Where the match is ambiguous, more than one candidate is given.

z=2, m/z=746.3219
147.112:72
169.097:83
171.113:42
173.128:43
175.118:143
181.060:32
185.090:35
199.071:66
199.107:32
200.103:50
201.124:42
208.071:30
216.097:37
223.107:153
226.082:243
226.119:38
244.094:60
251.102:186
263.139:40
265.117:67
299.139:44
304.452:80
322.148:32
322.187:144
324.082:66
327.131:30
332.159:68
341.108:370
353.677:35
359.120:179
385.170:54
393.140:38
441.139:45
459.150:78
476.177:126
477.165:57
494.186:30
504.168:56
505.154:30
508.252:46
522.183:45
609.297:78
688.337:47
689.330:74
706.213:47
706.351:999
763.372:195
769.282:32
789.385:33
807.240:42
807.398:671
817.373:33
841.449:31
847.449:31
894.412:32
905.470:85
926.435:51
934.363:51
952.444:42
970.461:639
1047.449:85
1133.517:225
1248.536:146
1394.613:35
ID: ENDYYTPTGEFR
Estimated probability: 0.99
Modified residues: none
Molecular formula: C66H90N16O24
Monoisotopic mass: 1490.6314 Da
Mass error: -1.4 ppm
Matched intensity: 66%
Bonds covered: 9 of 11
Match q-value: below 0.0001
Taxon: Homo sapiens
Neutral mass: 1490.629 Da
Order not fixed by the main ion series: E1-N2, G9-E10
Fragment ions:
147.112:72 ?
169.097:83 ?
171.113:42 int(TP-CO)
173.128:43 ?
175.118:143 y(1)
181.060:32 ?
185.090:35 ?
199.071:66 ?
199.107:32 int(TP)
200.103:50 ?
201.124:42 ?
208.071:30 ?
216.097:37 a(2)
223.107:153 ?
226.082:243 b(2)-H2O
226.119:38 ?
244.094:60 b(2)
251.102:186 ?
263.139:40 ?
265.117:67 int(YT)
299.139:44 int(YY-CO)
304.452:80 ?
322.148:32 ?
322.187:144 y(2)
324.082:66 ?
327.131:30 int(YY)
332.159:68 ?
341.108:370 b(3)-H2O
353.677:35 y(6)^2
359.120:179 b(3)
385.170:54 int(PTGE)
393.140:38 int(NDY)
441.139:45 ?
459.150:78 ?
476.177:126 ?
477.165:57 ?
494.186:30 a(4)
504.168:56 b(4)-H2O
505.154:30 b(4)-NH3
508.252:46 y(4)
522.183:45 b(4)
609.297:78 y(5)
688.337:47 y(6)-H2O
689.330:74 y(6)-NH3
706.213:47 ?
706.351:999 y(6)
763.372:195 ?
769.282:32 ?
789.385:33 y(7)-H2O
807.240:42 ?
807.398:671 y(7)
817.373:33 ?
841.449:31 ?
847.449:31 ?
894.412:32 ?
905.470:85 ?
926.435:51 ?
934.363:51 ?
952.444:42 y(8)-H2O
970.461:639 y(8)
1047.449:85 ?
1133.517:225 y(9)
1248.536:146 ?
1394.613:35 ?

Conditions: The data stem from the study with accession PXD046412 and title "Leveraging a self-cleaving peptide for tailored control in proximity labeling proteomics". The origin of the sample is Homo sapiens. Experimental condition: material: cells; extract: streptavidin pull-down of biotinylated proteins. Proteins were subjected to digestion with trypsin. Instrument: Q Exactive HF. Multiply charged fragments may be listed at their singly charged m/z, since the data were charge-deconvoluted.